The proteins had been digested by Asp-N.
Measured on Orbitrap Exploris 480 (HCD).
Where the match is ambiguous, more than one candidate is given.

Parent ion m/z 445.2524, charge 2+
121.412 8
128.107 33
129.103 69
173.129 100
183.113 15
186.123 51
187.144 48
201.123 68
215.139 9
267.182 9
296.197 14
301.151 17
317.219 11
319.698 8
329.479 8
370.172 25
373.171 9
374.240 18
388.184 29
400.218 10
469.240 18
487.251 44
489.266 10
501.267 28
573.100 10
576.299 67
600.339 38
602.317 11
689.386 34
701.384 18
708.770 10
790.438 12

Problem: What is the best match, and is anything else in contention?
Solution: VTISDGKVA
Match confidence: confident
Could also be: nothing close

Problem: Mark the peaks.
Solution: a2 (173.129), b2-H2O (183.113), int. GK (186.123), int. TI-CO (187.144), b2 (201.123), int. TI (215.139), b3-H2O (296.197), int. DGK (301.151), y3 (317.219), int. ISDG (373.171), y4 (374.240), int. SDGK (388.184), int. DGKV (400.218), y5 (489.266), y6 (576.299), y7 (689.386), b7 (701.384), y8 (790.438)

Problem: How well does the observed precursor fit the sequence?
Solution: -1.6 ppm, based on a calculated m/z of 445.2531.